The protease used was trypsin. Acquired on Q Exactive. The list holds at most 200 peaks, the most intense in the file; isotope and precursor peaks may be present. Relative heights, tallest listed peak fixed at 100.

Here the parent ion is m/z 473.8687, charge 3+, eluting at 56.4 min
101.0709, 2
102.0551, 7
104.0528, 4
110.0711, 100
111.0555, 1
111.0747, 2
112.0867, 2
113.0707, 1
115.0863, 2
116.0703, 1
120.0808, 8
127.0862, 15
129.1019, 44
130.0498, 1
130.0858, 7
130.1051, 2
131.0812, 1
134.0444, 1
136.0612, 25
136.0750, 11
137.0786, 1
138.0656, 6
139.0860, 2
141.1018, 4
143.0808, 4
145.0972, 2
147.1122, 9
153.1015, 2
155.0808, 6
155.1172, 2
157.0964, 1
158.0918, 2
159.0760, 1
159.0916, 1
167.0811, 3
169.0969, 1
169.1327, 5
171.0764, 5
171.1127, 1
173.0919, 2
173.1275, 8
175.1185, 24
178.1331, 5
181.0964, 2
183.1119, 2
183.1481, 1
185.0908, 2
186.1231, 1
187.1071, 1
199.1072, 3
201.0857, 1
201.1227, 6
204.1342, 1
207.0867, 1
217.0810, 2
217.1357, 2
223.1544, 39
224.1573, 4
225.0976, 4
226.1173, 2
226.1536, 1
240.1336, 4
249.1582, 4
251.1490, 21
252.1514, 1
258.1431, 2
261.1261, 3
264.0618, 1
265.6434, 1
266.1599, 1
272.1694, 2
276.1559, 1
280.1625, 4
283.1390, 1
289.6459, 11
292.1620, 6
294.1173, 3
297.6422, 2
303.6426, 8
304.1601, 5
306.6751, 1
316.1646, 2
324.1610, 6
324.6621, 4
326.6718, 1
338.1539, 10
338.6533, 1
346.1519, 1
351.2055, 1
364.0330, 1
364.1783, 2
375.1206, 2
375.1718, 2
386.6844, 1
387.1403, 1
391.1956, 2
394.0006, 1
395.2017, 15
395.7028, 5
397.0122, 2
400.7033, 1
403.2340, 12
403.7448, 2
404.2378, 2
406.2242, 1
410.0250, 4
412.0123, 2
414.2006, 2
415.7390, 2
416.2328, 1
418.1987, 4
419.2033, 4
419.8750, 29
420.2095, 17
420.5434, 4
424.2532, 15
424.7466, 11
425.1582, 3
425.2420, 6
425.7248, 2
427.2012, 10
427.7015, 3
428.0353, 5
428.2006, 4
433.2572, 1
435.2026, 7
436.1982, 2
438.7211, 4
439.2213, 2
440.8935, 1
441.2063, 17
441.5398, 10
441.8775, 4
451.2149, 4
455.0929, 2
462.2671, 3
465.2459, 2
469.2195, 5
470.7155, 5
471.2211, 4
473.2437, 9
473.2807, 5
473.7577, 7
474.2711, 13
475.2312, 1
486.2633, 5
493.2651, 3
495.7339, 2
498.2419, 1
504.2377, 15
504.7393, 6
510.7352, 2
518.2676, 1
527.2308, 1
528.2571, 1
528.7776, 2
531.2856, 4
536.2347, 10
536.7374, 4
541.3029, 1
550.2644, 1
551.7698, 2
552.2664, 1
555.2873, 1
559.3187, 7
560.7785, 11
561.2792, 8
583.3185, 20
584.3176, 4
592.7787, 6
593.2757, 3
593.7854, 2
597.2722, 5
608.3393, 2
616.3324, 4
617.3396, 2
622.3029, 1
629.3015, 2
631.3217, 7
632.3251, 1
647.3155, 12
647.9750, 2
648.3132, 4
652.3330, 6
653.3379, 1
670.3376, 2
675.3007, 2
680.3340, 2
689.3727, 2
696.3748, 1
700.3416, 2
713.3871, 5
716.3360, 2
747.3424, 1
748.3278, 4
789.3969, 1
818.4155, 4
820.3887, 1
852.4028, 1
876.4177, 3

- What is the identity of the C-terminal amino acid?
  Arginine, symbol R.

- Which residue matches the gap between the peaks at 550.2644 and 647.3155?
  A difference of 97.0511 is observed; it matches proline (P), residue mass 97.0528.

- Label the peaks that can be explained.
  175.1185 y1 +R; 304.1601 y2 +E; 550.2644 y4 +M[+15.9949]V; 647.3155 y5 +P; 324.1610 y5^2; 251.1490 b2 +HI; 469.2195 b4 +MS; 303.6426 b5^2 +H; 387.1403 b6^2 +S[+79.9663]; 158.0918 y1-17; 486.2633 y4-64; 583.3185 y5-64; 629.3015 y5-18; 292.1620 y5-64^2; 716.3360 y6-98; 427.2012 y7-98^2; 470.7155 y8-98^2; 536.2347 y9-98^2; 592.7787 y10-98^2; 364.1783 b3-18; 451.2149 b4-18; 675.3007 b6-98; 338.1539 b6-98^2; 223.1544 a2; 441.2063 precursor-98^3; 102.0551 imm(E); 104.0528 imm(M); 110.0711 imm(H); 112.0867 imm(R-17); 111.0747 imm(H) 13C; 224.1573 a2 13C; 252.1514 b2 13C; 324.6621 y5^2 13C; 338.6533 b6-98^2 13C; 427.7015 y7-98^2 13C; 428.2006 y7-98^2 13C2; 441.5398 precursor-98^3 13C; 441.8775 precursor-98^3 13C2; 471.2211 y8-98^2 13C; 536.7374 y9-98^2 13C; 584.3176 y5-64 13C; 593.2757 y10-98^2 13C; 648.3132 y5 13C

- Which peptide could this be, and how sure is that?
  HIMSHS[+79.9663]PM[+15.9949]VER (almost certain)